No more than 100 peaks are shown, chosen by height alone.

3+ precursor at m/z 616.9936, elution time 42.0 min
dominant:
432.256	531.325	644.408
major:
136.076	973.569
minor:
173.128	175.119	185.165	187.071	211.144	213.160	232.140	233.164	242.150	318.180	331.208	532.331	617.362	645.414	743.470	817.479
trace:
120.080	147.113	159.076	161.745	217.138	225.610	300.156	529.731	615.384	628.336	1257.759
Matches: {"GEIQTVEADYVLVTVGR": 0.99}
Monoisotopic mass: 1847.9629 Da
Ions assigned:
* 136.076 = imm. Y
* 159.076 = a(2)
* 175.119 = y(1)
* 185.165 = internal VL-CO
* 187.071 = b(2)
* 213.160 = internal VL
* 232.140 = y(2)
* 242.150 = internal IQ
* 300.156 = b(3)
* 331.208 = y(3)
* 432.256 = y(4)
* 531.325 = y(5)
* 532.331 = y(5) 13C
* 628.336 = b(6)
* 644.408 = y(6)
* 645.414 = y(6) 13C
* 743.470 = y(7)

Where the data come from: The sample was digested using trypsin. The peptide ions were fragmented by HCD; the mass spectrometer was Q Exactive HF.